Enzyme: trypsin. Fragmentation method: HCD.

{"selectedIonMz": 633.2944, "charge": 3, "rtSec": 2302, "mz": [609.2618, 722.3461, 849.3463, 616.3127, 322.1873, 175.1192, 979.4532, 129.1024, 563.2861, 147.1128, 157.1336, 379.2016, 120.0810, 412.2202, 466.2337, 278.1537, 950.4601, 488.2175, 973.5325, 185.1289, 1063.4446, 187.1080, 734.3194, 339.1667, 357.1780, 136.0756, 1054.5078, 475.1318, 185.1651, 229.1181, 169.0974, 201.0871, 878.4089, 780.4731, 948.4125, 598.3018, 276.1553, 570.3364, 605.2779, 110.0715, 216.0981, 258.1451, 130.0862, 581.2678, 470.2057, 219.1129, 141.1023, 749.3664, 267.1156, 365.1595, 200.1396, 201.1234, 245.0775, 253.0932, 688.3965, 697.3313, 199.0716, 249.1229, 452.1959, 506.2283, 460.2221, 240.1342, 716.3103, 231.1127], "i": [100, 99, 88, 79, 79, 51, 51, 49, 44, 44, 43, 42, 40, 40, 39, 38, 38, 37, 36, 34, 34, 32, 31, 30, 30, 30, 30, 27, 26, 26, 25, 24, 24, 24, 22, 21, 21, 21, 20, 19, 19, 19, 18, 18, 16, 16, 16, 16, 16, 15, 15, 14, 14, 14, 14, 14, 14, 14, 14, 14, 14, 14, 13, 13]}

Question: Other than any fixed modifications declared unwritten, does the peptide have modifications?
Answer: None.

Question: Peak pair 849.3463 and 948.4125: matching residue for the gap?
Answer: Peak-to-peak difference 99.0662; matches valine (V), residue mass 99.0684.

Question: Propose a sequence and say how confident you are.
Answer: LDHDGAILDVDEDDVEK
Estimated probability: 0.99
Not ruled out: none found

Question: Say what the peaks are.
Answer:
147.1128: y1+
276.1553: y2+
605.2779: y5+
734.3194: y6+
849.3463: y7+
948.4125: y8+
1063.4446: y9+
229.1181: b2+
609.2618: b6+
722.3461: b7+
950.4601: b9+
129.1024: y1-H2O+
130.0862: y1-NH3+
258.1451: y2-H2O+
716.3103: y6-H2O+
201.1234: a2+
581.2678: a6+
357.1780: internal DGAI
475.1318: internal DEDD
110.0715: imm(H)

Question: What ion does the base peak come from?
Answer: Ion: b6+. m/z: 609.2618. Corresponds to the first 6 residues (LDHDGA), charge 1+.

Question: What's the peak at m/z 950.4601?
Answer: m/z 950.4601 is labelled b9+, which refers to the first 9 residues (LDHDGAILD), charge 1+.

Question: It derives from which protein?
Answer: Unconventional myosin-XVIIIa (MYO18A, Q92614, Homo sapiens), residues 382 to 398.

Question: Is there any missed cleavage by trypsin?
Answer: Missed sites: 0.